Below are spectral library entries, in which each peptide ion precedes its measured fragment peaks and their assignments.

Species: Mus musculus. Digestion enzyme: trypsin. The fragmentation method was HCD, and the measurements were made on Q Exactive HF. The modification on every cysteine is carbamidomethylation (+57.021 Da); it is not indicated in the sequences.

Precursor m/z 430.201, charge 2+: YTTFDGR
136.075 100 = imm. Y
360.028 67
260.196 58
232.140 57 = y2
147.112 49
595.282 48 = y5
192.101 47
237.122 36 = a2
129.102 27
330.657 24
696.330 23 = y6
171.112 21
359.027 21
361.025 19
342.018 17
130.086 16
494.232 15 = y4
149.045 12
347.166 12 = y3
143.118 11
215.066 11
284.197 10
120.080 10 = imm. F
215.659 10
242.186 9
215.045 8
221.127 8
247.106 8 = b2-H2O
265.117 8 = b2
660.307 8
167.055 6
343.014 6
175.119 6 = y1
341.018 5
301.663 5
395.263 5
150.045 5
158.092 5 = y1-NH3
239.175 5
330.142 5 = y3-NH3
Match probability: 99%